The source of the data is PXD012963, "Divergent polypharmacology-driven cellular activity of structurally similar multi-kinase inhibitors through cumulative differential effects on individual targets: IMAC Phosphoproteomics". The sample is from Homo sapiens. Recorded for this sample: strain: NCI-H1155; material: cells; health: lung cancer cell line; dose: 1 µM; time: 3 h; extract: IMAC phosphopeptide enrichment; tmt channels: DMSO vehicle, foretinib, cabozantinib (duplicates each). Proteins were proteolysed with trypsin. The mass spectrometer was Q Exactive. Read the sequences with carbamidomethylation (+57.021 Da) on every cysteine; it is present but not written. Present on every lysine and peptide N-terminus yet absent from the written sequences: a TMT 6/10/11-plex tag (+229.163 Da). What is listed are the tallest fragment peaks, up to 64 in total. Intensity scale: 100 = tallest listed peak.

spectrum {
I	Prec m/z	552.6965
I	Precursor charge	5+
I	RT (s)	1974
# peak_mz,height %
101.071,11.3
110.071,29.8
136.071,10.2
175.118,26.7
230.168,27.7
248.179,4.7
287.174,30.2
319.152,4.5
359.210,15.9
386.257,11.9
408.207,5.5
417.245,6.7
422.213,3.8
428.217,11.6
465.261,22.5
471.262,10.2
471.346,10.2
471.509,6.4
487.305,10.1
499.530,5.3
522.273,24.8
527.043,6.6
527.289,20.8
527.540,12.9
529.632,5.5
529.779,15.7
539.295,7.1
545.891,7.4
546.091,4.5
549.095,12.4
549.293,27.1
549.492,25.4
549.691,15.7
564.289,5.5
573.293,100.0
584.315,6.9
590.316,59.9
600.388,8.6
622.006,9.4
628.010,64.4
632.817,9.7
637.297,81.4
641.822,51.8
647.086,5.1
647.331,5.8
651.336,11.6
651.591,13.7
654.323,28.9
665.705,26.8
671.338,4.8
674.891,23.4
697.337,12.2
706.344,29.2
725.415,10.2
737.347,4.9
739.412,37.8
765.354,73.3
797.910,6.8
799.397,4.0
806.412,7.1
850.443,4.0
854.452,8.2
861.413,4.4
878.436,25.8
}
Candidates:
1) EYDQLLKEHSELQDRLER | very strong
Mods: only the fixed ones | Theoretical neutral mass: 2758.4656 Da | Cleavages seen: 14 of 17 | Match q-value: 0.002 | Protein: B-cell receptor-associated protein 29 (BCAP29, Q9UHQ4) | Protein's organism: Homo sapiens | Neutral mass: 2758.446 Da | Residues whose order the peaks leave open: L12-D14, L16-E17
Marked peaks:
175.118: y1
417.245: y3
287.174: y4^2+
465.261: y7^2+
529.779: y8^2+
573.293: y9^2+
641.822: y10^2+
428.217: y10^3+
706.344: y11^2+
590.316: y12^3+
628.010: y13^3+
665.705: y14^3+
359.210: b1
522.273: b2
637.297: b3
765.354: b4
878.436: b5
674.891: b7^2+
739.412: b8^2+
671.338: y5-17
799.397: y6-17
564.289: y9-18^2+
632.817: y10-18^2+
697.337: y11-18^2+
861.413: b5-17
850.443: a5
549.095: parent-18^5+
549.293: parent-17^5+
471.346: int(LK)
487.305: int(KE)
600.388: int(LKE)
101.071: immonium Q
110.071: immonium H
230.168: cleaved tag
549.492: parent-17^5+ isotope
549.691: parent-17^5+ 2nd isotope